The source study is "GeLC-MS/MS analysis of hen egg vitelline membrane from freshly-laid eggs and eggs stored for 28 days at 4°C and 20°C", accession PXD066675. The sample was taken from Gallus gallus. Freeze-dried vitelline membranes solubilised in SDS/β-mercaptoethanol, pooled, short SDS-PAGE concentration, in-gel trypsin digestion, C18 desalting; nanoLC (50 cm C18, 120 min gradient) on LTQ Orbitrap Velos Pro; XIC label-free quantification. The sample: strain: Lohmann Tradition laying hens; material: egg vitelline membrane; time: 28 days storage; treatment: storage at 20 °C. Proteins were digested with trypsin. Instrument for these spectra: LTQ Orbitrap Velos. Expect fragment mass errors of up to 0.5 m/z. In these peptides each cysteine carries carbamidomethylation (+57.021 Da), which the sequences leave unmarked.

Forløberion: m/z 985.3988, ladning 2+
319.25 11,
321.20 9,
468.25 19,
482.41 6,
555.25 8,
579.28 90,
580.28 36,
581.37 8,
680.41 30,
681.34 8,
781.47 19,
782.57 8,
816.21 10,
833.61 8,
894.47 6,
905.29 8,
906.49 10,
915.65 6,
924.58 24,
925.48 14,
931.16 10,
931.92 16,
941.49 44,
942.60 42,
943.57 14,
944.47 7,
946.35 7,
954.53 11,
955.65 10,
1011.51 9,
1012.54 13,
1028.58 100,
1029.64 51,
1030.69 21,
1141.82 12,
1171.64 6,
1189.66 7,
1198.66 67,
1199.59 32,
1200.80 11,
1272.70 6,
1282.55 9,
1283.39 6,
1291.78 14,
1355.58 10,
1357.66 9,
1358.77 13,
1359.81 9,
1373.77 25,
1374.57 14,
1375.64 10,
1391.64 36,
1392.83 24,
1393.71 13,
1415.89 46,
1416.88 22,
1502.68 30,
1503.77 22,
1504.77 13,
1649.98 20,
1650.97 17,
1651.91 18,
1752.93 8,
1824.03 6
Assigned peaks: y9 1028.58; y5 579.28; y11 1198.66; y9 M+1 1029.64; y13 1415.89; y8 941.49; b12 1391.64; y5 M+1 580.28; y11 M+1 1199.59; y14 1502.68; y6 680.41; b12-H2O 1373.77; b12 M+1 1392.83; y8-NH3 or b8-H2O 924.58; y14 M+1 1503.77; y13 M+1 1416.88; y15 1649.98; y7 781.47; b3 468.25; y15 M+1 1650.97; b12-H2O M+1 1374.57; y12 1358.77; y10 1141.82; y3 319.25; b2 321.20; b9-H2O or y9-NH3 1011.51; y12 M+1 1359.81; b4 555.25; b15 1752.93; y6 M+1 681.34; y7 M+1 782.57; b10 1189.66; y4 482.41; b10-H2O 1171.64; b16 1824.03; b11-H2O 1272.70
Match: CCFSGCGLSCTTPYTAK - 0.99
Mods: only the fixed ones
Theoretical neutral mass: 1968.7838 Da
Bonds covered: 15 of 16
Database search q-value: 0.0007
Source protein: WAP four-disulfide core domain 2 (WFDC2, A0A8V0YTD7)
Location: 172-188
Taxon: Gallus gallus